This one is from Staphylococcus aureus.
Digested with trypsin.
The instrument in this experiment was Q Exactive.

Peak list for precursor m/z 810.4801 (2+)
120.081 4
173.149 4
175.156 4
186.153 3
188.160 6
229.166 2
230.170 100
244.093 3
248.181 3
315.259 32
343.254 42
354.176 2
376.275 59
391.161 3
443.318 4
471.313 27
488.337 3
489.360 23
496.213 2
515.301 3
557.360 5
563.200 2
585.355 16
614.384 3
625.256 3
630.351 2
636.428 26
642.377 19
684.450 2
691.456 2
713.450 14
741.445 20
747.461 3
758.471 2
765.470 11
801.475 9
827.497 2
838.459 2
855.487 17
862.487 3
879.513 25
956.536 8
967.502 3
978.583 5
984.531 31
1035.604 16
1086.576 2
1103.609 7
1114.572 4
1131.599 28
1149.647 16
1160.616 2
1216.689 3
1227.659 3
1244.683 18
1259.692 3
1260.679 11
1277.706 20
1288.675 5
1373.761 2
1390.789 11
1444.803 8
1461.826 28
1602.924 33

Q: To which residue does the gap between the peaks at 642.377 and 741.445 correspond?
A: Gap: 99.068 | Match: valine (V) | Residue mass: 99.068

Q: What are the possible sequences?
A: (+229.16)-IQNGVNEFIK(+229.16)
Probability correct: 99%
Lower-ranked matches: none

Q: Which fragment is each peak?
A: 120.081 [imm(F)]; 230.170 [intact tag]; 244.093 [internal-NE]; 315.259 [a1+]; 343.254 [b1+]; 376.275 [y1+]; 391.161 [internal-NEF]; 443.318 [a2+]; 471.313 [b2+]; 489.360 [y2+]; 557.360 [a3+]; 585.355 [b3+]; 614.384 [a4+]; 630.351 [y9-H2O++]; 636.428 [y3+]; 642.377 [b4+]; 713.450 [a5+]; 741.445 [b5+]; 747.461 [y4-H2O+]; 765.470 [y4+]; 801.475 [precursor-H2O++]; 827.497 [a6+]; 838.459 [b6-NH3+]; 855.487 [b6+]; 862.487 [y5-NH3+]; 879.513 [y5+]; 956.536 [a7+]; 967.502 [b7-NH3+]; 978.583 [y6+]; 984.531 [b7+]; 1035.604 [y7+]; 1103.609 [a8+]; 1114.572 [b8-NH3+]; 1131.599 [b8+]; 1149.647 [y8+]; 1216.689 [a9+]; 1227.659 [b9-NH3+]; 1244.683 [b9+]; 1259.692 [y9-H2O+]; 1260.679 [y9-NH3+]; 1277.706 [y9+]

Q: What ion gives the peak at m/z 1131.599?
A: The ion b8+ gives the peak at m/z 1131.599; it corresponds to the first 8 residues (IQNGVNEF), charge 1+.

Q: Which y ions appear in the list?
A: y1, y2, y3, y4, y5, y6, y7, y8 and y9.

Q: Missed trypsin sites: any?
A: Count: 0.

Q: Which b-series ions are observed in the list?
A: b1, b2, b3, b4, b5, b6, b7, b8 and b9.